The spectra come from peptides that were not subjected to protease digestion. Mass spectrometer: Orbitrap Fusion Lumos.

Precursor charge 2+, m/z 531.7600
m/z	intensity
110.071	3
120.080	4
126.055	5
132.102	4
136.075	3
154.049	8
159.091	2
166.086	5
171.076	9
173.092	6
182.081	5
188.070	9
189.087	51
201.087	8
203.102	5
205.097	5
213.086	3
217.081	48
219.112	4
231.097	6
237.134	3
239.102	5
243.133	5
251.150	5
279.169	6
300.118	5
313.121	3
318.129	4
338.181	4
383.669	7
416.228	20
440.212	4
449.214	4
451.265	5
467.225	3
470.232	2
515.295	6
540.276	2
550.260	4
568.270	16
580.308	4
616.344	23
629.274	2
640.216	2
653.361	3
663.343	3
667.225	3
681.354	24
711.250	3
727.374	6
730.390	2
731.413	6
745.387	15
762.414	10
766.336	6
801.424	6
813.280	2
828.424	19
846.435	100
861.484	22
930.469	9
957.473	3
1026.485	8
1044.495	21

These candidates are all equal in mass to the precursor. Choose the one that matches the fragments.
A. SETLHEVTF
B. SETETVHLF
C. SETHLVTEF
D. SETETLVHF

Answer B: SETETVHLF.

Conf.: 99%
Fragment assignments: 110.07 immonium H | 120.08 immonium F | 166.09 y1 | 189.09 a2 | 203.10 internal ET-CO | 213.09 internal ET-H2O | 217.08 b2 | 231.10 internal ET | 237.13 internal VH | 251.15 internal HL | 279.17 y2 | 300.12 b3-H2O | 318.13 b3 | 338.18 internal TVH | 383.67 b7-H2O++ | 416.23 y3 | 440.21 b8-H2O++ | 449.21 b8++ | 451.27 internal TVHL | 467.23 internal ETVH | 515.30 y4 | 616.34 y5 | 629.27 b6-H2O | 727.37 y6-H2O | 745.39 y6 | 766.34 b7-H2O | 828.42 y7-H2O | 846.44 y7 | 957.47 y8-H2O